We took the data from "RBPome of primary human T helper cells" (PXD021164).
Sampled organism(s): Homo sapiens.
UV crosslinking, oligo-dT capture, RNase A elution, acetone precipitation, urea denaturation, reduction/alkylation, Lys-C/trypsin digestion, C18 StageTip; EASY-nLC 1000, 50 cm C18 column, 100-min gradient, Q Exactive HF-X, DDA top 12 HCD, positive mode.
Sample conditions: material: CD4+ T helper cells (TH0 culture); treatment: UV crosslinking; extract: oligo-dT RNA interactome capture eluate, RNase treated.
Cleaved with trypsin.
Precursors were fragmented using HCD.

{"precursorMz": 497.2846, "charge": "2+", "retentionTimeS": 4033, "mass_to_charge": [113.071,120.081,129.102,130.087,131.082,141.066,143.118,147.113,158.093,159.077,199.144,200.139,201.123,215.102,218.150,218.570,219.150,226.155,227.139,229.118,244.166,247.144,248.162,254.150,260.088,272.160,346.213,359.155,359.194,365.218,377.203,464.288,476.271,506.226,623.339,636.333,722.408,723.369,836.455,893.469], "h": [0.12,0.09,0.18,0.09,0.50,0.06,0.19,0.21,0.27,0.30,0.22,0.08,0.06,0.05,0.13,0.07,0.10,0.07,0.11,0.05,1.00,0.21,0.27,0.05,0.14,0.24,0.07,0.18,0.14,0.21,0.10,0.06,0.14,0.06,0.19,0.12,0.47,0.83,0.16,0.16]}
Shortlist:
1. [Carbamidomethyl]-TIVFVETK [45%]
2. [Carbamidomethyl]-TLVFVETK [45%]
Neutral mass: 992.555 Da
Peak assignments for the first candidate:
a2: 244.166
a1: 131.082
y6: 722.408
b1: 159.077
y2: 248.162
b2: 272.160
y1: 147.113
int. VF: 247.144
y5: 623.339
y1-18: 129.102
y4: 476.271
y3-18: 359.194
y3: 377.203
int. VF-28: 219.150
Imm-F: 120.081
y1-17: 130.087
int. VFV: 346.213
int. VE-28: 201.123
b2-18: 254.150
int. VE: 229.118